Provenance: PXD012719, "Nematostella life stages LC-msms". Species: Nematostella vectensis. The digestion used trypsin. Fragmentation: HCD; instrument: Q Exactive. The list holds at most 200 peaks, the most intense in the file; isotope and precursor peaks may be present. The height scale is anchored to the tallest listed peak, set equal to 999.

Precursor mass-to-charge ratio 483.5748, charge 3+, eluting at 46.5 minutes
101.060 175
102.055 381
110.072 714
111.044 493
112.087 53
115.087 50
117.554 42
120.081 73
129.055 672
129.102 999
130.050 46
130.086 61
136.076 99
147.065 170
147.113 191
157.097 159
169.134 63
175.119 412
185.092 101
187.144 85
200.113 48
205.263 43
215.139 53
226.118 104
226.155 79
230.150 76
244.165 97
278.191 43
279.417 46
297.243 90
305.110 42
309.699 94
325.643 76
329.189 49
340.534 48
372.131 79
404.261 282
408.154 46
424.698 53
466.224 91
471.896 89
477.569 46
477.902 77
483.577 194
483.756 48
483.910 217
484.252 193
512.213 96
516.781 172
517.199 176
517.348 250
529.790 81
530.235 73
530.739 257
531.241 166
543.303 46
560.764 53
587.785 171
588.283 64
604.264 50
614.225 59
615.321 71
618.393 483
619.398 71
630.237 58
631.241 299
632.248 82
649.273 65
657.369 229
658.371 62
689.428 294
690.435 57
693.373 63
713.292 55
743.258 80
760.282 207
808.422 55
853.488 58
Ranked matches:
- (carb)-RSDDNEATLTKR (confidence 80%)
Annotation:
175.119: y1
404.261: y3
517.348: y4
618.393: y5
309.699: y5^2+
689.428: y6
200.113: b1
517.199: b4
631.241: b5
760.282: b6
743.258: b6-NH3
372.131: b6-NH3^2+
477.569: parent-H2O^3+
477.902: parent-NH3^3+
483.577: parent^3+
102.055: Imm-E
112.087: Imm-R-NH3
483.910: parent^3+ 13C
619.398: y5 13C
632.248: b5 13C
690.435: y6 13C